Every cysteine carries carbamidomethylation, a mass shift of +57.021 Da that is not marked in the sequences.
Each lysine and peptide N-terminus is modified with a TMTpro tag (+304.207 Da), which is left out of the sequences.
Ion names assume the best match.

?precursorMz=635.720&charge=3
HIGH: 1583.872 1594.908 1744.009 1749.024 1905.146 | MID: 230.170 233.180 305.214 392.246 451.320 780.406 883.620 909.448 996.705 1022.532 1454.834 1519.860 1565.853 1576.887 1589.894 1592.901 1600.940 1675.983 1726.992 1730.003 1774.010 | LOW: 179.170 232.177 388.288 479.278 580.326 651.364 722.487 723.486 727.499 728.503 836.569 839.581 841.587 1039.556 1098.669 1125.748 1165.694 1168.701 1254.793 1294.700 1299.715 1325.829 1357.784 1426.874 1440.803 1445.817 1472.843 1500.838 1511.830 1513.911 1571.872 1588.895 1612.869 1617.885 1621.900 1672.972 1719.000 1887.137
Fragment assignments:
451.32: y1
883.62: y2
996.71: y3
1125.75: y4
1254.79: y5
1325.83: y6
1426.87: y7
1513.91: y8
392.25: b1
479.28: b2
580.33: b3
651.36: b4
780.41: b5
909.45: b6
1022.53: b7
1454.83: b8
1905.15: precursor
305.21: cleaved tag
Top candidate: SSTAEEIKK, 0.99
Modifications: only the fixed ones | Calculated mass: 1904.1400 Da | Share of listed intensity explained: 30% | Cleavages seen: 8 of 8 | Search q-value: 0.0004 | Protein match: Cofilin-2 (CFL2, A0A9F2WB31) | Residues: 6-14 | Protein's organism: Python bivittatus | Observed mass: 1904.138 Da | Order taken from the database: none

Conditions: Species sampled: Python bivittatus. Protease used: trypsin. The spectra were recorded on Q Exactive HF-X. The peak lists were processed by MaxQuant, which moves fragments of known charge to their 1+ m/z.